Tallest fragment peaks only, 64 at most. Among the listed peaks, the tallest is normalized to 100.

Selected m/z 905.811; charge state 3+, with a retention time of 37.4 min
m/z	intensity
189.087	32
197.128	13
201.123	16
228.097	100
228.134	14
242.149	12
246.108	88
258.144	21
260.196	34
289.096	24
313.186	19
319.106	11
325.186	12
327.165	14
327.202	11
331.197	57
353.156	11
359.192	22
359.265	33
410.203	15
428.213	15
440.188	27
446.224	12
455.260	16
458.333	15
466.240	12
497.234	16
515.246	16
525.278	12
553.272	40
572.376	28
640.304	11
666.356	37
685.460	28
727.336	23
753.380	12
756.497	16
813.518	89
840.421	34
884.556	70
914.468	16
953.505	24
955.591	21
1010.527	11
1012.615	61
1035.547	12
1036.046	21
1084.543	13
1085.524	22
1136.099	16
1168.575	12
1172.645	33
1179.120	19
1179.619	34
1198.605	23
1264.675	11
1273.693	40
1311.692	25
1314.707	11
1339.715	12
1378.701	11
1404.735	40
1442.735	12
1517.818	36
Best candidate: TSGLSSISSQHIIMTC[Carbamidomethyl]GAAGALNVVLK, probability 0.99
Modifications: carbamidomethylation on C16 | Theoretical neutral mass: 2714.4095 Da | Explained intensity: 76% | Protein: Aminotransferase (Cthe_0580, A3DCY7) | Location: 89-115 | Taxon: Acetivibrio thermocellus
Assigned peaks: 260.20 (y2) | 359.27 (y3) | 458.33 (y4) | 572.38 (y5) | 685.46 (y6) | 756.50 (y7) | 813.52 (y8) | 884.56 (y9) | 955.59 (y10) | 1012.62 (y11) | 1172.65 (y12) | 1273.69 (y13) | 1404.74 (y14) | 1517.82 (y15) | 1035.55 (y20^2+) | 1179.12 (y23^2+) | 189.09 (b2) | 246.11 (b3) | 359.19 (b4) | 446.22 (b5) | 1085.52 (b11) | 1198.61 (b12) | 1311.69 (b13) | 1442.74 (b14) | 228.10 (b3-H2O) | 428.21 (b5-H2O) | 515.25 (b6-H2O) | 331.20 (a4) | 201.12 (internal-LS) | 228.13 (internal-LN) | 242.15 (internal-GAL) | 258.14 (internal-SGL) | 289.10 (internal-C[Carbamidomethyl]GA) | 313.19 (internal-NVV) | 319.11 (internal-TC[Carbamidomethyl]G) | 327.20 (internal-LNV) | 353.16 (internal-SQH) | 440.19 (internal-SSQH) | 466.24 (internal-SQHI) | 1036.05 (y20^2+ M+1) | 1179.62 (y23^2+ M+1)

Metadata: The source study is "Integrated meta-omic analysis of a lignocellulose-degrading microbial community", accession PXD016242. Proteins were digested with trypsin. Instrument used: Q Exactive. Fragmentation used: HCD.